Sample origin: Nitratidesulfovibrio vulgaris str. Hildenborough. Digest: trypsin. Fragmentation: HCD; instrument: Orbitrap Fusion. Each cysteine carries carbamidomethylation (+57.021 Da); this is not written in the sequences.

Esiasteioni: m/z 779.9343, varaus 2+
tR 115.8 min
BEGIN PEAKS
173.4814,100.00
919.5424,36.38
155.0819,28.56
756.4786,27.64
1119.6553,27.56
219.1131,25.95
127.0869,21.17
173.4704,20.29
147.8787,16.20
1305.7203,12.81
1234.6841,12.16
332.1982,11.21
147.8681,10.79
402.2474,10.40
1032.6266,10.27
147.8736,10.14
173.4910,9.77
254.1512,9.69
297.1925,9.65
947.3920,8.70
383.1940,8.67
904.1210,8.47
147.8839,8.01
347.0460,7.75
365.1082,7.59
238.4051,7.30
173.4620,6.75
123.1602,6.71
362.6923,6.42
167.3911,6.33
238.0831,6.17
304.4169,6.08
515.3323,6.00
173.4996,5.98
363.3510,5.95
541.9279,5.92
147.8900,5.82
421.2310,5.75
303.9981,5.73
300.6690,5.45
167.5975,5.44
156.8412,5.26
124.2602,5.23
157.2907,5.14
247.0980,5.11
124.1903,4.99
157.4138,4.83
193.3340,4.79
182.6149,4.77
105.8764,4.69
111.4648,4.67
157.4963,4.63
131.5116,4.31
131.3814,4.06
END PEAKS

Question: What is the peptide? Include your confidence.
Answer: GPVADSLYQLIGGLR (confidence 99%)

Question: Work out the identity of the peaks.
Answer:
127.0869: a(2)
155.0819: b(2)
254.1512: b(3)
383.1940: PVAD internal
402.2474: y(4)
515.3323: y(5)
756.4786: y(7)
919.5424: y(8)
1032.6266: y(9)
1119.6553: y(10)
1234.6841: y(11)
1305.7203: y(12)